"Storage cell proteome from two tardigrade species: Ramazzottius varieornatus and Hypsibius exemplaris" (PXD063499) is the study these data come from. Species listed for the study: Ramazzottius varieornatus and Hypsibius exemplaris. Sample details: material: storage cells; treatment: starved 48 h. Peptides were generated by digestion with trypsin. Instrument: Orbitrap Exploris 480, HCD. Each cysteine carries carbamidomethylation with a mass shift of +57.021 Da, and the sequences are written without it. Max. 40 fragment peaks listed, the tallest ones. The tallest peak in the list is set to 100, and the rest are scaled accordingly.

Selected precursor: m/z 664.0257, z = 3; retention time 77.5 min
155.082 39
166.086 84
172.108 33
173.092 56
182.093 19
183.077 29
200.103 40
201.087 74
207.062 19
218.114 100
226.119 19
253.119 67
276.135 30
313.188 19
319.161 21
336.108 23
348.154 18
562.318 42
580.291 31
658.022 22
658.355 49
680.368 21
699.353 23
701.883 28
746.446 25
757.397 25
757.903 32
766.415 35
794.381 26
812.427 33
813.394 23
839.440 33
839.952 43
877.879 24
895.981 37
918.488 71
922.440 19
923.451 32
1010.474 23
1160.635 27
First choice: QALFQEINKGDAITSNLK
Assignment confidence: 0.90
Mods: none
Formula: C87H144N24O29
Share of listed intensity explained: 42%
Bonds covered: 7 of 17
From protein: C-CAP/cofactor C-like domain-containing protein (RvY_16585-1, A0A1D1W6G6)
Species: Ramazzottius varieornatus
Fragment ions:
| m/z | ion |
|---|---|
| 172.108 | a2 |
| 182.093 | b2-H2O |
| 183.077 | b2-NH3 |
| 200.103 | b2 |
| 313.188 | b3 |
| 562.318 | y5 |
| 658.022 | prec-H2O^3 |
| 658.355 | prec-NH3^3 |
| 699.353 | b6-H2O |
| 701.883 | y13^2 |
| 746.446 | y7 |
| 757.397 | y14-NH3^2 |
| 757.903 | y14-NH3^2+i |
| 812.427 | b7-H2O |
| 839.440 | y15^2 |
| 895.981 | y16^2 |
| 918.488 | y9 |
| 1160.635 | y11 |